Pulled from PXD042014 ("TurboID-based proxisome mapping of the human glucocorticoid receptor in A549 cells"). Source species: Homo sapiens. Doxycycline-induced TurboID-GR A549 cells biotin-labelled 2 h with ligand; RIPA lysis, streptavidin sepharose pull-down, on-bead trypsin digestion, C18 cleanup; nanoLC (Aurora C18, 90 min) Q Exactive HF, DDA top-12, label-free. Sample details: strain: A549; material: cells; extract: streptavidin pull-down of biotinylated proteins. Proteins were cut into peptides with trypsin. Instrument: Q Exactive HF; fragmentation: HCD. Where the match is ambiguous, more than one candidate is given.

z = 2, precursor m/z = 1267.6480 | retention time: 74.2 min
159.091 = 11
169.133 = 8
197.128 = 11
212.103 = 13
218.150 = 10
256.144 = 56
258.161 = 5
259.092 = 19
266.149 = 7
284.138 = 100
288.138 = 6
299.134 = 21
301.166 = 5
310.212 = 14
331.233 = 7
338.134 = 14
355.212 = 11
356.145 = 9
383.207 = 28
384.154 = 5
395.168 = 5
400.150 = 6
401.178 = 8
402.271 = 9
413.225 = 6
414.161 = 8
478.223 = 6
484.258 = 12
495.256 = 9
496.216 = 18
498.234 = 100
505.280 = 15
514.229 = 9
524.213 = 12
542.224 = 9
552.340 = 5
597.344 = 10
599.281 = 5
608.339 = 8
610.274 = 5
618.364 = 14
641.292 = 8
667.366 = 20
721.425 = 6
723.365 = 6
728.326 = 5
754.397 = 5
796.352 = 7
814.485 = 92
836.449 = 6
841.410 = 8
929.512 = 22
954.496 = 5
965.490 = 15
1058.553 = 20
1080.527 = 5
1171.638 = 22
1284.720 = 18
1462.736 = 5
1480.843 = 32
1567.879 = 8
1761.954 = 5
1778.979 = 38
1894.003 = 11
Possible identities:
  EEPWVDPNSPVLLEDPVLCALAK, 0.99
Formula: C115H180N26O36S
Precursor mass error: +1.6 ppm
Share of listed intensity explained: 84%
Backbone bonds with an ion: 17 of 22
Observed mass: 2533.281 Da
Order taken from the database: P7-N8, P10-V11, P16-V17, A22-K23
Fragment assignments:
PW internal: 284.138
PWVD internal: 498.234
y8: 814.485
PW-CO internal: 256.144
y17: 1778.979
y14: 1480.843
PWV internal: 383.207
y11: 1171.638
y9: 929.512
PNS internal: 299.134
PVLLED internal: 667.366
y10: 1058.553
b2: 259.092
y12: 1284.720
y5: 505.280
PVL internal: 310.212
b3-H2O: 338.134
y6: 618.364
PN internal: 212.103
PVLCA internal: 484.258
b4-H2O: 524.213
y18: 1894.003
PV internal: 197.128
imm. W: 159.091
y2: 218.150
PVLCAL internal: 597.344
a4: 514.229
b4: 542.224
y4: 402.271
PNSPV internal: 495.256
b3: 356.145
PNSPVL internal: 608.339
b5: 641.292
DPNS internal: 414.161
PV-CO internal: 169.133
y15: 1567.879
y3: 331.233
LCA internal: 288.138
PVLC internal: 413.225
PVLLE internal: 552.340
y17-NH3: 1761.954